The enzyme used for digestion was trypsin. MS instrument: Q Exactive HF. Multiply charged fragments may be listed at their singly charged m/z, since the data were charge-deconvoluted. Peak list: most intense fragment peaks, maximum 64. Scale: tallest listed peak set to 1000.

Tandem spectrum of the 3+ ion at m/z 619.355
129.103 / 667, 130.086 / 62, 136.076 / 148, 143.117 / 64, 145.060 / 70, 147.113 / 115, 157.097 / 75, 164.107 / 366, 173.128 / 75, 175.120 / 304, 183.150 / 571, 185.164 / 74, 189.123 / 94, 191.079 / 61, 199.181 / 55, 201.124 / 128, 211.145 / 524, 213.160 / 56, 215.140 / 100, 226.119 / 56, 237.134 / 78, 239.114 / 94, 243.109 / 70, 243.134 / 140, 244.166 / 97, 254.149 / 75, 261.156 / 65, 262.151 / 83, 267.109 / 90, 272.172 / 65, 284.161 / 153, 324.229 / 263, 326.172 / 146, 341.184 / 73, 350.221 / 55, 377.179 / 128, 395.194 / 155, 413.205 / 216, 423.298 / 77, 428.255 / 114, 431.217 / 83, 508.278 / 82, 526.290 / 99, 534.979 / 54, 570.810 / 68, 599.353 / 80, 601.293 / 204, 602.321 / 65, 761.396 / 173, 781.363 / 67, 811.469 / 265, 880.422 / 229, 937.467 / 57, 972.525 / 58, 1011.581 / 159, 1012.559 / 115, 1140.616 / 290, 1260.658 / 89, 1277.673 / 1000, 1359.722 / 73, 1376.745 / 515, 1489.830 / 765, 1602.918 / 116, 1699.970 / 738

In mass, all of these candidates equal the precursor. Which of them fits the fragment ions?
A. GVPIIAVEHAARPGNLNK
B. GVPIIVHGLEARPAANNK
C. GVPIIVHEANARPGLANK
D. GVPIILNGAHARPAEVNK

C - GVPIIVHEANARPGLANK.

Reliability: almost certain
Assigned peaks: y1 = 147.113, y2 = 261.156, y6 = 599.353, y10 = 1011.581, y11 = 1140.616, y11(2+) = 570.810, y12 = 1277.673, y13 = 1376.745, y14 = 1489.830, y15 = 1602.918, y15(3+) = 534.979, y16 = 1699.970, b2 = 157.097, b3 = 254.149, y1-NH3 = 130.086, y4-NH3 = 428.255, y12-NH3 = 1260.658, y13-NH3 = 1359.722, b10-H2O = 1012.559, a2 = 129.103, internal-PI-CO = 183.150, internal-IV-CO = 185.164, internal-PI = 211.145, internal-IV = 213.160, internal-VH = 237.134, internal-HE-CO = 239.114, internal-HE = 267.109, internal-PII = 324.229, internal-IVH = 350.221, internal-VPII = 423.298